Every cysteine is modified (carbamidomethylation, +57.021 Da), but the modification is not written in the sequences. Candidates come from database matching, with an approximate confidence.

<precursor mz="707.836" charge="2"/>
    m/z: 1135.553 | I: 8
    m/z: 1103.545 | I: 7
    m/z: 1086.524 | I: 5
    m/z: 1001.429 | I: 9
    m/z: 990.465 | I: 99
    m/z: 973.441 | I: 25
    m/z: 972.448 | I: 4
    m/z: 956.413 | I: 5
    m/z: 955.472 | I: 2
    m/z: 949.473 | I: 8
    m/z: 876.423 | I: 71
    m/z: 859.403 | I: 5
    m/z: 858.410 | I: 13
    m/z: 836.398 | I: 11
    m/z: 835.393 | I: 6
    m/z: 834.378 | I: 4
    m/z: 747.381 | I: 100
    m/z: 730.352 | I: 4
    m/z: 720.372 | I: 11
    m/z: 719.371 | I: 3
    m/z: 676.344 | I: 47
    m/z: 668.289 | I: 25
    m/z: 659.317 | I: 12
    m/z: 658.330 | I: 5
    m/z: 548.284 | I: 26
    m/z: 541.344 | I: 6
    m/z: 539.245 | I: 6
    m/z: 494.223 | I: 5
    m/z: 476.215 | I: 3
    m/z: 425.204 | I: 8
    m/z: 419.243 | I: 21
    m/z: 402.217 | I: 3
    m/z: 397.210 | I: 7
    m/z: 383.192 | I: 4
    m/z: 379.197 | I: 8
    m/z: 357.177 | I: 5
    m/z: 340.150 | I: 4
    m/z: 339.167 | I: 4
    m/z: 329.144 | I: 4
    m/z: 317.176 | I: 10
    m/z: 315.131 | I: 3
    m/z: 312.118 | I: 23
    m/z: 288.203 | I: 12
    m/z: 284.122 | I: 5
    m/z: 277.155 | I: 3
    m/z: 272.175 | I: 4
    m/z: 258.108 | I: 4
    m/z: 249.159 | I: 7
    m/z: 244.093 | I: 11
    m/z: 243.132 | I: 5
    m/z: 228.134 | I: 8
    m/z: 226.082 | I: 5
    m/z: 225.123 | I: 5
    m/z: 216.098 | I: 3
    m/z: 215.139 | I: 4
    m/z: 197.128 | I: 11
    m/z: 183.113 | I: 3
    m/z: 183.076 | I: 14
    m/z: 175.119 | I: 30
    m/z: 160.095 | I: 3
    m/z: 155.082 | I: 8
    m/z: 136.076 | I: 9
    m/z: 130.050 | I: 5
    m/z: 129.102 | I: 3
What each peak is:
175.119  y(1) +R
288.203  y(2) +I
419.243  y(3) +M
548.284  y(4) +E
676.344  y(5) +Q
747.381  y(6) +A
876.423  y(7) +E
990.465  y(8) +N
1103.545  y(9) +L
183.076  b(2) +[Gln->pyro-Glu]-QA
312.118  b(3) +E
425.204  b(4) +L
539.245  b(5) +N
668.289  b(6) +E
402.217  y(3)-NH3
658.330  y(5)-H2O
659.317  y(5)-NH3
730.352  y(6)-NH3
858.410  y(7)-H2O
859.403  y(7)-NH3
972.448  y(8)-H2O
973.441  y(8)-NH3
1086.524  y(9)-NH3
155.082  a(2)
284.122  a(3)
397.210  a(4)
215.139  int EL-CO
216.098  int NE-CO
225.123  int EL-H2O
226.082  int NE-H2O
228.134  int LN
243.132  int EL
244.093  int NE
258.108  int QE
315.131  int NEA
329.144  int EAQ
339.167  int ELN-H2O
357.177  int ELN
Candidate sequences:
1. [Gln->pyro-Glu]-QAELNEAQEMIR 99%
Chemical formula: C58H95N17O22S | Bonds covered: 10 of 11 | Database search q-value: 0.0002 | Protein: Moesin/ezrin/radixin homolog 1 (LOC412799, A0A7M7LRJ2) | Location: 367-378 | Organism: Apis mellifera | Neutral mass: 1413.657 Da | Residues whose order the peaks leave open: Q1-A2

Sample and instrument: Organism(s): Apis mellifera. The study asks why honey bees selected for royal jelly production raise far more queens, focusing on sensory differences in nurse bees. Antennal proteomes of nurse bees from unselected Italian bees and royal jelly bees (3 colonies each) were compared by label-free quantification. Digestion was done with trypsin. Which instrument? Q Exactive.